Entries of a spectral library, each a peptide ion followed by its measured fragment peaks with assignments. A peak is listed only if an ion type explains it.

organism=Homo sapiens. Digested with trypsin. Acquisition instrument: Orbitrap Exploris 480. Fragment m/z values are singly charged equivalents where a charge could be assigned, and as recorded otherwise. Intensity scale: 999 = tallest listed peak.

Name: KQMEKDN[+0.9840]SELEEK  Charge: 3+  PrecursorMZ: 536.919
239.150 37 b2-H2O
240.134 314 b2-NH3
257.160 28 b2
258.145 781 y2-H2O
276.155 999 y2
330.165 31 SEL internal
359.156 24 KDN[+0.9840] internal
372.175 60 b6-NH3++
380.686 45 b6++
387.187 131 y3-H2O
388.199 32 b3
389.146 33 QME internal
405.197 51 y3
429.687 79 b7-NH3++
438.200 204 b7++
499.233 24 b4-H2O
500.215 28 b4-NH3
517.243 49 b4
531.244 69 precursor-NH3+++
546.756 34 y9++
645.341 26 b5
647.325 48 y5
676.798 72 y11++
731.821 47 b12++
732.318 95 y12-NH3++
734.356 380 y6
740.828 34 y12++
849.384 109 y7
964.410 68 y8
Posterior probability: 0.99

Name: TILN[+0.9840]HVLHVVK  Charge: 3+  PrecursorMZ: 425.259
147.113 197 y1
187.144 999 a2
197.128 30 b2-H2O
201.123 19 LN[+0.9840]-CO internal
209.140 34 HV-CO internal
215.139 87 b2
228.170 12 y2-H2O
229.118 10 LN[+0.9840] internal
237.134 56 HV internal
246.181 141 y2
251.150 26 LH internal
253.093 41 N[+0.9840]H internal
345.250 42 y3
350.219 77 HVL internal
352.162 24 N[+0.9840]HV internal
366.177 108 LN[+0.9840]H internal
416.264 151 y7++
449.287 40 VLHV internal
465.242 60 LN[+0.9840]HV internal
473.777 85 y8++
482.308 43 y4
487.277 20 HVLH internal
530.319 170 y9++
586.863 30 y10++
595.393 90 y5
694.461 79 y6
831.520 30 y7
946.546 27 y8
Posterior probability: 0.99